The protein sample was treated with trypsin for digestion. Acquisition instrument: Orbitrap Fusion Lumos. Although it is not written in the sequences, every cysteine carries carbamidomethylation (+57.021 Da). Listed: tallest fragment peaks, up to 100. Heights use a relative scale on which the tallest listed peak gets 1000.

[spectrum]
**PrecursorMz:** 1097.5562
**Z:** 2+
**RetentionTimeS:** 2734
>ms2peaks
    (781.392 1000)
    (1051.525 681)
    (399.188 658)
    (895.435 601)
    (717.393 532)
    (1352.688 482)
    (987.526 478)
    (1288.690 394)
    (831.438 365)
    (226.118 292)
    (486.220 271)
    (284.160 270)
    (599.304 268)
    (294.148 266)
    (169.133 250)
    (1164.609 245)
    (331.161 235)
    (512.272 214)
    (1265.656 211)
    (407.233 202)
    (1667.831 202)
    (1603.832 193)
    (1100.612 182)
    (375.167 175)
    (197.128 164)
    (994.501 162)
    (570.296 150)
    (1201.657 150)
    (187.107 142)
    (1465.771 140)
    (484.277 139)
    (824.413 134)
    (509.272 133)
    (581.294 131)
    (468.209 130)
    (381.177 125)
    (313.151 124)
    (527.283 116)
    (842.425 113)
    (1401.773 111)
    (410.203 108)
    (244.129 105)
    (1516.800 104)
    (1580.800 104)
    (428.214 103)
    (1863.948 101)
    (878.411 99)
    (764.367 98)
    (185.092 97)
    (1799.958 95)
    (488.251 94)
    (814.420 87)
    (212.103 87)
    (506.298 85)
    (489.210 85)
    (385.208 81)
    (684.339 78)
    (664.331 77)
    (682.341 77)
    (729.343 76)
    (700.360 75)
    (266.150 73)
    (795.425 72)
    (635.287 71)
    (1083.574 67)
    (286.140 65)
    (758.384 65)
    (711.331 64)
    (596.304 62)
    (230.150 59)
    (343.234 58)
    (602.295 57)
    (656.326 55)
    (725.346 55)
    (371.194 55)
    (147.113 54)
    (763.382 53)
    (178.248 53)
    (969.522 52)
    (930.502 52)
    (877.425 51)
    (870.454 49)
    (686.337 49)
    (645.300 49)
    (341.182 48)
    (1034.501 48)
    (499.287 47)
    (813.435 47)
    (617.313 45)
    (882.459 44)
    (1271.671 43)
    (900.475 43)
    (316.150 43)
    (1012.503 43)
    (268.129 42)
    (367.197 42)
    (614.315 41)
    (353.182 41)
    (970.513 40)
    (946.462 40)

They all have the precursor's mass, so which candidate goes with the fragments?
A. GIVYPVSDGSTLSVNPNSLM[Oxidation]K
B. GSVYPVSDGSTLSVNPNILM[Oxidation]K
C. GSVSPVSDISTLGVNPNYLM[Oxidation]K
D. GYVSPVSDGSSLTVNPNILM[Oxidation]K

C.

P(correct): 99%
Annotation: 147.113 = y_1, 169.133 = int PV-CO, 185.092 = int SP, 187.107 = int SV, 197.128 = int PV, 212.103 = int NP, 226.118 = b_3-H2O, 230.150 = y_2-CH4SO, 244.129 = b_3, 266.150 = int VSP-H2O, 284.160 = int VSP, 294.148 = y_2, 313.151 = b_4-H2O, 316.150 = int SDI, 331.161 = b_4, 343.234 = y_3-CH4SO, 371.194 = int SVSP, 375.167 = int PNY, 399.188 = int PVSD, 407.233 = y_3, 410.203 = b_5-H2O, 428.214 = b_5, 488.251 = int PNYL, 489.210 = int NPNY, 499.287 = a_6, 506.298 = y_4-CH4SO, 509.272 = b_6-H2O, 512.272 = int PVSDI, 527.283 = b_6, 570.296 = y_4, 596.304 = b_7-H2O, 599.304 = int PVSDIS, 614.315 = b_7, 635.287 = int PNYLM[Oxidation], 684.339 = y_5, 711.331 = b_8-H2O, 717.393 = y_6-CH4SO, 729.343 = b_8, 764.367 = y_6-NH3, 781.392 = y_6, 824.413 = b_9-H2O, 831.438 = y_7-CH4SO, 842.425 = b_9, 878.411 = y_7-NH3, 895.435 = y_7, 930.502 = y_8-CH4SO, 987.526 = y_9-CH4SO, 994.501 = y_8, 1012.503 = b_11-H2O, 1034.501 = y_9-NH3, 1051.525 = y_9, 1100.612 = y_10-CH4SO, 1164.609 = y_10, 1201.657 = y_11-CH4SO, 1265.656 = y_11, 1288.690 = y_12-CH4SO, 1352.688 = y_12, 1401.773 = y_13-CH4SO, 1465.771 = y_13, 1516.800 = y_14-CH4SO, 1580.800 = y_14, 1603.832 = y_15-CH4SO, 1667.831 = y_15, 1799.958 = y_17-CH4SO, 1863.948 = y_17